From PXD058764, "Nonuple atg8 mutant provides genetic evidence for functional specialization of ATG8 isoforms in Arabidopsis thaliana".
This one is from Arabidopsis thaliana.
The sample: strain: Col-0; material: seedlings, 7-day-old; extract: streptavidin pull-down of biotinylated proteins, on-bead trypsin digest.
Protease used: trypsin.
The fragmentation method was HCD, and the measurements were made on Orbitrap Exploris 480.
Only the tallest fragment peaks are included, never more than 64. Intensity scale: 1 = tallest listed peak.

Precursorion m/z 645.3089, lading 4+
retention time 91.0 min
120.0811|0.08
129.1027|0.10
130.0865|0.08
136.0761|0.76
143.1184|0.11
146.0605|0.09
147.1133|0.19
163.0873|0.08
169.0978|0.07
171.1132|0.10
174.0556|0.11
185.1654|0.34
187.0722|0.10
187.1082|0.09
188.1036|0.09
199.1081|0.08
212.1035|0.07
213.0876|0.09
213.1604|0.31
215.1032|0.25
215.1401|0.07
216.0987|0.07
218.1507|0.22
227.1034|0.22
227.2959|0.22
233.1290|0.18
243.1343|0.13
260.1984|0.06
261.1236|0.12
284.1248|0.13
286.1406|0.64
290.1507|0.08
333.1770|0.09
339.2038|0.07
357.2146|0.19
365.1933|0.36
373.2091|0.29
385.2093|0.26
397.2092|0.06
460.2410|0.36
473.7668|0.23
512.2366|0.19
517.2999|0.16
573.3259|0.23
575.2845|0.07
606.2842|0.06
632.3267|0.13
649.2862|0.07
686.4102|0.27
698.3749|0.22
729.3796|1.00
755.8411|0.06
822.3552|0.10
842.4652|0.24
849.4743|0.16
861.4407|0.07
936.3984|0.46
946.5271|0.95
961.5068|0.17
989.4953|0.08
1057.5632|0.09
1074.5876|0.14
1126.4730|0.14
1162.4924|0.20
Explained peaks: 147.1133 is y1 | 218.1507 is y2 | 333.1770 is y3 | 517.2999 is y5 | 632.3267 is y6 | 729.3796 is y7 | 365.1933 is y7 2+ | 842.4652 is y8 | 215.1032 is b2 | 286.1406 is b3 | 385.2093 is b4 | 575.2845 is b5 | 755.8411 is b14 2+ | 129.1027 is y1-H2O | 130.0865 is y1-NH3 | 187.1082 is a2 | 357.2146 is a4 | 284.1248 is internal-PDA | 397.2092 is internal-LPDA | 512.2366 is internal-PDALD | 606.2842 is internal-PGWGHA
Potential peptides:
* VDAVW(+3.99)PGWGHASENPELPDALDAK [80%]
* VDAVWPGW(+3.99)GHASENPELPDALDAK [5%]
Observed mass: 2577.206 Da